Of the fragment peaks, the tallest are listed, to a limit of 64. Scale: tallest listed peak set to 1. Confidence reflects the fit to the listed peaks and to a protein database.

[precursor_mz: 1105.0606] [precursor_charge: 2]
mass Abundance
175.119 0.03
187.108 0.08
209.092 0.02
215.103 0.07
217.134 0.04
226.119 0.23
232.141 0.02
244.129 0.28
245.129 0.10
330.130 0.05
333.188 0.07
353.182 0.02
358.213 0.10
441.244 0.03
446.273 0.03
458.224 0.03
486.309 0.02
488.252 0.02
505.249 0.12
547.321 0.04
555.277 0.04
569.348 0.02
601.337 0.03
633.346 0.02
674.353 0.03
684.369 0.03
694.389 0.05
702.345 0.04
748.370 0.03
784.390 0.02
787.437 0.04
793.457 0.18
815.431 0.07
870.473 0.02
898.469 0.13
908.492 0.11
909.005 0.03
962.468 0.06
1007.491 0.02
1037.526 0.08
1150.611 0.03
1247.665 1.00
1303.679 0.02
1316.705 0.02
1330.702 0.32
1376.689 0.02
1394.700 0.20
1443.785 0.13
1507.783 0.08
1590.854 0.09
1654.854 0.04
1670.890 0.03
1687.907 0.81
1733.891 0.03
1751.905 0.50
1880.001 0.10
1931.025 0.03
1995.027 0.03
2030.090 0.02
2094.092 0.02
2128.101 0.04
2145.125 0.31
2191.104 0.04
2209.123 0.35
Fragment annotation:
* 175.119 = y1
* 232.141 = y2
* 333.188 = y3
* 446.273 = y4
* 547.321 = y5
* 694.389 = y6
* 793.457 = y7
* 908.492 = y8
* 1037.526 = y9
* 1150.611 = y10
* 1247.665 = y11
* 1394.700 = y12
* 1507.783 = y13
* 1654.854 = y14
* 1751.905 = y15
* 1880.001 = y16
* 1995.027 = y17
* 2094.092 = y18
* 215.103 = b2
* 330.130 = b3
* 458.224 = b4
* 555.277 = b5
* 702.345 = b6
* 815.431 = b7
* 962.468 = b8
* 1330.702 = y12-64
* 1376.689 = y12-18
* 1443.785 = y13-64
* 1590.854 = y14-64
* 1687.907 = y15-64
* 1733.891 = y15-18
* 1931.025 = y17-64
* 2030.090 = y18-64
* 898.469 = b8-64
* 187.108 = a2
* 674.353 = a6
* 787.437 = a7
* 2209.123 = prec
* 217.134 = int(PF-28)
* 244.129 = int(DK)
* 245.129 = int(PF)
* 358.213 = int(PFL)
* 486.309 = int(KPFL)
* 488.252 = int(DKPF)
* 505.249 = int(PFLM[Oxidation])
Rank 1: DVDKPFLM[Oxidation]PIEDVFTITGR
ID confidence: 99%
Elemental formula: C100H157N23O31S | Monoisotopic mass: 2208.1137 Da | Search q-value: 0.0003 | Protein match: Elongation factor Tu (tuf2, A0ABY3Z539) | Residues: 208-226 | Species: Streptomyces rimosus | Measured neutral mass: 2208.107 Da | Residues whose order the peaks leave open: none

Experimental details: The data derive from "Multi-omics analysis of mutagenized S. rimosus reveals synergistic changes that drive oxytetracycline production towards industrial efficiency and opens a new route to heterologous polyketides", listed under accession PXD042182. The sample is from Streptomyces rimosus subsp. rimosus. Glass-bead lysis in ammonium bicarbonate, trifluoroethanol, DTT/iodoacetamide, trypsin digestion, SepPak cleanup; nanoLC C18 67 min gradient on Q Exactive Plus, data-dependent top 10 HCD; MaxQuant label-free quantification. Conditions of this sample: material: cells. Digestion was done with trypsin. These are deconvoluted peaks, so an ion of higher charge, the precursor included, can appear at its 1+ m/z.